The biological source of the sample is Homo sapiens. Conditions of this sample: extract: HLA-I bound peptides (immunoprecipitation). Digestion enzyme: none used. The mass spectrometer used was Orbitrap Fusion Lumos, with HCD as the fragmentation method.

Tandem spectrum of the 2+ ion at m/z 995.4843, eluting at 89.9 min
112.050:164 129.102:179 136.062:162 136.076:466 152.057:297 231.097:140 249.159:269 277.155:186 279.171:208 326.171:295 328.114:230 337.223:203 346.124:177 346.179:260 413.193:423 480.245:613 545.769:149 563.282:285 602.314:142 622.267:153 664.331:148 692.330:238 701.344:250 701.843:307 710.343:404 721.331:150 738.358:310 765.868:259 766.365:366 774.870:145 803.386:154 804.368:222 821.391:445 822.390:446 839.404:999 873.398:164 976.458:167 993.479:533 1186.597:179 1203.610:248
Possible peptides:
1) QFHPEVTPGPIDTEYLF: confident, 99%
Chemical formula: C94H132N20O28 | Calculated monoisotopic mass: 1988.9520 Da | Intensity explained: 78% | Bonds covered: 9 of 16 | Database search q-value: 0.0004 | Organism: Homo sapiens | Stretches of unproven order: Q1-H3, P4-V6, P8-G9, D12-T13, L16-F17
Peaks accounted for: 839.40 (b(7)), 480.25 (int PGPID), 993.48 (b(9)), 136.08 (imm Y), 822.39 (b(7)-H2O+i), 821.39 (b(7)-H2O), 413.19 (b(3)), 710.34 (b(13)(2+)), 766.37 (b(14)-H2O(2+)+i), 738.36 (b(6)), 701.84 (b(13)-H2O(2+)+i), 326.17 (int PEV), 249.16 (int YL-CO), 765.87 (b(14)-H2O(2+)), 701.34 (b(13)-H2O(2+)), 1203.61 (b(11)), 328.11 (int DTE-H2O), 279.17 (y(2)), 277.16 (int YL), 1186.60 (b(11)-NH3), 346.12 (int DTE), 976.46 (b(9)-NH3), 622.27 (b(5)-NH3), 721.33 (b(6)-NH3), 545.77 (b(10)(2+)), 774.87 (b(14)(2+)), 602.31 (b(11)(2+)), 231.10 (int TE)